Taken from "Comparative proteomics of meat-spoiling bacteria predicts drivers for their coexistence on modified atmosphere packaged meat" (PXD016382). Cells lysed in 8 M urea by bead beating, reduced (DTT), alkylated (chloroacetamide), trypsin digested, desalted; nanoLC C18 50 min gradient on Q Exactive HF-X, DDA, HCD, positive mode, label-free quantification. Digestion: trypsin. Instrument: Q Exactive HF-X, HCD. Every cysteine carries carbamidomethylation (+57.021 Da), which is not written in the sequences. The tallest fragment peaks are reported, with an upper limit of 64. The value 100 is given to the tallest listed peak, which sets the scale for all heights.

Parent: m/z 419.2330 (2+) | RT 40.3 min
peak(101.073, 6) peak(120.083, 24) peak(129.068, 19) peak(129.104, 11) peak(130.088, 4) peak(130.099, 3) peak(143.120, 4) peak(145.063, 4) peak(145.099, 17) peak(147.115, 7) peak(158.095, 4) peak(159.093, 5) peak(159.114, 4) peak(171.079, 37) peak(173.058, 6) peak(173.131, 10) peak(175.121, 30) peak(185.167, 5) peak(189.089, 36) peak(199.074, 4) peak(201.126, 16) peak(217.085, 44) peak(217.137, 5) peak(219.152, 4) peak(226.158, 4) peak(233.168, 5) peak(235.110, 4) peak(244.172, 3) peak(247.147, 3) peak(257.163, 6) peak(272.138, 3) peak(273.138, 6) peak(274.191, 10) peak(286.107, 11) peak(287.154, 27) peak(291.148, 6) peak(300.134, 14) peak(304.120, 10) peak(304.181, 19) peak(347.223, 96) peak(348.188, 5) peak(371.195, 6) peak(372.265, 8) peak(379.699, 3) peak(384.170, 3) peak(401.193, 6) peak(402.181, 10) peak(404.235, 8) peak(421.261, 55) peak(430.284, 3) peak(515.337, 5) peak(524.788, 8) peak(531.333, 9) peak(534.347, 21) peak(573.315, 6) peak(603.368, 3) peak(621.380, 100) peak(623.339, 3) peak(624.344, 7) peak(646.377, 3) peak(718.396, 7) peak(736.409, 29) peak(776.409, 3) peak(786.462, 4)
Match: TDSLFVR - 99%
PTMs: none
Calculated monoisotopic mass: 836.4392 Da
Matched intensity: 51%
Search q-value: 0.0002
Neutral mass: 836.451 Da
Order not shown by the fragments: none
Peak identities:
peak(101.073, 6) [n/a] peak(120.083, 24) [immonium F] peak(129.068, 19) [n/a] peak(129.104, 11) [n/a] peak(130.088, 4) [n/a] peak(130.099, 3) [n/a] peak(143.120, 4) [n/a] peak(145.063, 4) [n/a] peak(145.099, 17) [n/a] peak(147.115, 7) [n/a] peak(158.095, 4) [y1-NH3] peak(159.093, 5) [n/a] peak(159.114, 4) [n/a] peak(171.079, 37) [n/a] peak(173.058, 6) [n/a] peak(173.131, 10) [int. SL-CO] peak(175.121, 30) [y1] peak(185.167, 5) [n/a] peak(189.089, 36) [a2] peak(199.074, 4) [b2-H2O] peak(201.126, 16) [int. SL] peak(217.085, 44) [b2] peak(217.137, 5) [n/a] peak(219.152, 4) [int. FV-CO] peak(226.158, 4) [n/a] peak(233.168, 5) [n/a] peak(235.110, 4) [n/a] peak(244.172, 3) [n/a] peak(247.147, 3) [int. FV] peak(257.163, 6) [y2-NH3] peak(272.138, 3) [n/a] peak(273.138, 6) [n/a] peak(274.191, 10) [y2] peak(286.107, 11) [b3-H2O] peak(287.154, 27) [n/a] peak(291.148, 6) [n/a] peak(300.134, 14) [n/a] peak(304.120, 10) [b3] peak(304.181, 19) [n/a] peak(347.223, 96) [n/a] peak(348.188, 5) [n/a] peak(371.195, 6) [n/a] peak(372.265, 8) [n/a] peak(379.699, 3) [n/a] peak(384.170, 3) [n/a] peak(401.193, 6) [n/a] peak(402.181, 10) [n/a] peak(404.235, 8) [y3-NH3] peak(421.261, 55) [y3] peak(430.284, 3) [n/a] peak(515.337, 5) [n/a] peak(524.788, 8) [n/a] peak(531.333, 9) [n/a] peak(534.347, 21) [y4] peak(573.315, 6) [n/a] peak(603.368, 3) [y5-H2O] peak(621.380, 100) [y5] peak(623.339, 3) [n/a] peak(624.344, 7) [n/a] peak(646.377, 3) [n/a] peak(718.396, 7) [y6-H2O] peak(736.409, 29) [y6] peak(776.409, 3) [n/a] peak(786.462, 4) [n/a]